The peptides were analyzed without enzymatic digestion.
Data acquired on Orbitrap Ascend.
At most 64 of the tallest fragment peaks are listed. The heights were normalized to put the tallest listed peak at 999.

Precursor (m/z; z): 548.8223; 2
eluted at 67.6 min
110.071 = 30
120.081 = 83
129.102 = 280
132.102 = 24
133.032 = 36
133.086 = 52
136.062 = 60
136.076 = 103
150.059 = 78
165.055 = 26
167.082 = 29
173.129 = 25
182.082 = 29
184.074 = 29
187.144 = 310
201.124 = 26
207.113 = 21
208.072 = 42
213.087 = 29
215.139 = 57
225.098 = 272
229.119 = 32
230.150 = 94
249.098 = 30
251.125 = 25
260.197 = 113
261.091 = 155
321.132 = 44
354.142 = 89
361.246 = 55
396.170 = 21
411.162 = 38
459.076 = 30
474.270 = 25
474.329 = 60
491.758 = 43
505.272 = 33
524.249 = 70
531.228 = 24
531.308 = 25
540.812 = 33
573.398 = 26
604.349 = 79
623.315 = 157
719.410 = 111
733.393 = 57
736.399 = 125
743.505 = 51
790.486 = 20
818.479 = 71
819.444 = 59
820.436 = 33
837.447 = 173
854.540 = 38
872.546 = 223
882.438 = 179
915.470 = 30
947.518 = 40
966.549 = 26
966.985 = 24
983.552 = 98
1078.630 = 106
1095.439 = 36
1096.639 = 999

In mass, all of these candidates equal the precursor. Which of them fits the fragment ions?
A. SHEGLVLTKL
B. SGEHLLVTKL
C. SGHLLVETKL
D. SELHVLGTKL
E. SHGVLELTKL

Option: A; peptide: SHEGLVLTKL. A count of matched b and y ions gives 14 for A, 8 for B, 5 for C, 5 for D and 9 for E.

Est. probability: 0.99
Peak labels: 110.071 immonium H, 132.102 y1, 225.098 b2, 260.197 y2, 354.142 b3, 361.246 y3, 411.162 b4, 474.270 b9-18^2, 474.329 y4, 524.249 b5, 573.398 y5, 623.315 b6, 736.399 b7, 743.505 y7, 819.444 b8-18, 837.447 b8, 854.540 y8-18, 872.546 y8, 1096.639 parent